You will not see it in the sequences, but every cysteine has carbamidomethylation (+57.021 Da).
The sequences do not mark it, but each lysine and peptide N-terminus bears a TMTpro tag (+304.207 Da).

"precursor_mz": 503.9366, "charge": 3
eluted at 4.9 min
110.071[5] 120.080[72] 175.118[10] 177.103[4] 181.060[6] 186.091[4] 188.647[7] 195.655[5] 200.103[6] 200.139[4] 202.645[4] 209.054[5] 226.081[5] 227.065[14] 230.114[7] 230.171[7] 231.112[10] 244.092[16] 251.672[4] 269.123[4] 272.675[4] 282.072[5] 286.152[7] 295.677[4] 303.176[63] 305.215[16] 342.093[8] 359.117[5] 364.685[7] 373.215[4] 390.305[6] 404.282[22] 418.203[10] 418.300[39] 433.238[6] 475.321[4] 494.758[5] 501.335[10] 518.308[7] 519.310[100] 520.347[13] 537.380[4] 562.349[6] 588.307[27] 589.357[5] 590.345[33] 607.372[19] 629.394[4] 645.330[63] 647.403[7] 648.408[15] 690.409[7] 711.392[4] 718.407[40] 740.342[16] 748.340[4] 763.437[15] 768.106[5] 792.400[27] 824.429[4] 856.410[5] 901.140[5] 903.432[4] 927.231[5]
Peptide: VDAQFGGIDQR - very high
Modified residues: only the fixed ones
Molecular formula: C59[13C]7H105N17[15N]2O21
Calculated mass: 1508.7908 Da
Bonds covered: 9 of 10
From protein: Tyrosine--tRNA ligase, cytoplasmic (YARS1, P54577)
Position in protein: 179-189
Organism: Homo sapiens
Precursor neutral mass: 1508.788 Da
Stretches of unproven order: G7-I8
Assignments:
110.071[5] [n/a] 120.080[72] [immonium F] 175.118[10] [y1] 177.103[4] [n/a] 181.060[6] [n/a] 186.091[4] [n/a] 188.647[7] [n/a] 195.655[5] [n/a] 200.103[6] [int(AQ)] 200.139[4] [n/a] 202.645[4] [n/a] 209.054[5] [n/a] 226.081[5] [n/a] 227.065[14] [n/a] 230.114[7] [n/a] 230.171[7] [n/a] 231.112[10] [n/a] 244.092[16] [int(DQ)] 251.672[4] [n/a] 269.123[4] [n/a] 272.675[4] [n/a] 282.072[5] [n/a] 286.152[7] [y2-NH3] 295.677[4] [n/a] 303.176[63] [y2] 305.215[16] [whole tag] 342.093[8] [n/a] 359.117[5] [n/a] 364.685[7] [n/a] 373.215[4] [n/a] 390.305[6] [n/a] 404.282[22] [b1] 418.203[10] [y3] 418.300[39] [n/a] 433.238[6] [n/a] 475.321[4] [n/a] 494.758[5] [n/a] 501.335[10] [n/a] 518.308[7] [n/a] 519.310[100] [b2] 520.347[13] [n/a] 537.380[4] [n/a] 562.349[6] [a3] 588.307[27] [y5] 589.357[5] [n/a] 590.345[33] [b3] 607.372[19] [n/a] 629.394[4] [n/a] 645.330[63] [y6] 647.403[7] [n/a] 648.408[15] [n/a] 690.409[7] [a4] 711.392[4] [n/a] 718.407[40] [b4] 740.342[16] [n/a] 748.340[4] [n/a] 763.437[15] [n/a] 768.106[5] [n/a] 792.400[27] [y7] 824.429[4] [n/a] 856.410[5] [n/a] 901.140[5] [n/a] 903.432[4] [y8-NH3] 927.231[5] [n/a]

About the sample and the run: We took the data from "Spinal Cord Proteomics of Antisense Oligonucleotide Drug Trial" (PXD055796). The specimen is from Homo sapiens. Sample details: run type: fraction series; material: spinal cord tissue; extract: high-pH reversed-phase peptide fraction; fraction: 62. The digest was prepared with trypsin. Run on Orbitrap Astral, fragmented with HCD.